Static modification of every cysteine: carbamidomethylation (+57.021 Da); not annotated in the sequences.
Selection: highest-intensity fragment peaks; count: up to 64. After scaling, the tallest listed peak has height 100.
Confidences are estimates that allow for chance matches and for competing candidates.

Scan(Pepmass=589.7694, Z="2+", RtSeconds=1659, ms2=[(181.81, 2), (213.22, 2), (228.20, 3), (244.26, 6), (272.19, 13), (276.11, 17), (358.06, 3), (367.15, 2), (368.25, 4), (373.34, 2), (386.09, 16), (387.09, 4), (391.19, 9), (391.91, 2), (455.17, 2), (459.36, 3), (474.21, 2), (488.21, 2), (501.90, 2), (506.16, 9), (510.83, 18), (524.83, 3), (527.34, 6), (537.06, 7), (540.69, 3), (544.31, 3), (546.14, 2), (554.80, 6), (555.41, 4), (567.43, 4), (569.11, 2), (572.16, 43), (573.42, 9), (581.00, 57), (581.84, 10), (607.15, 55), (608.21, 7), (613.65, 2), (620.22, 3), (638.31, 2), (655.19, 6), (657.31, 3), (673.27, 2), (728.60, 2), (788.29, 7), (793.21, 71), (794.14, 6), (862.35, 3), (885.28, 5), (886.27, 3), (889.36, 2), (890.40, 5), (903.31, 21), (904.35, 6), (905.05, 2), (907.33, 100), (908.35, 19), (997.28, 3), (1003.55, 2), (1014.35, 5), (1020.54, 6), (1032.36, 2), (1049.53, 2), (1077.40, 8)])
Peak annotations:
907.33 y7+
793.21 y6+
581.00 precursor-H2O++
607.15 y5+
572.16 b5+
903.31 b8+
908.35 y7+ isotope
510.83 y8++
276.11 y2+
386.09 b4+
272.19 b3+
506.16 y4+
391.19 y3+
1077.40 y9+
788.29 b7+
608.21 y5+ isotope
794.14 y6+ isotope
655.19 b6-H2O+
1020.54 y8+
904.35 b8+ isotope
244.26 a3+
1014.35 b9-H2O+
885.28 b8-H2O+
387.09 b4+ isotope
368.25 b4-H2O+
358.06 a4+
544.31 a5+
1032.36 b9+
673.27 b6+
488.21 y4-H2O+
Top candidate: TGINWTDDEK
P(correct): 0.99
Modifications: none
Molecular formula: C50H75N13O20
Theoretical neutral mass: 1177.5251 Da
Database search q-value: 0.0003

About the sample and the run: The sample: run type: standard; material: synthetic tryptic peptide pool. Fragmentation by CID; spectra measured on Orbitrap Fusion ETD. Low-resolution MS/MS; allow 0.5 m/z on fragment masses. No biological sample was used; the peptides were synthesised.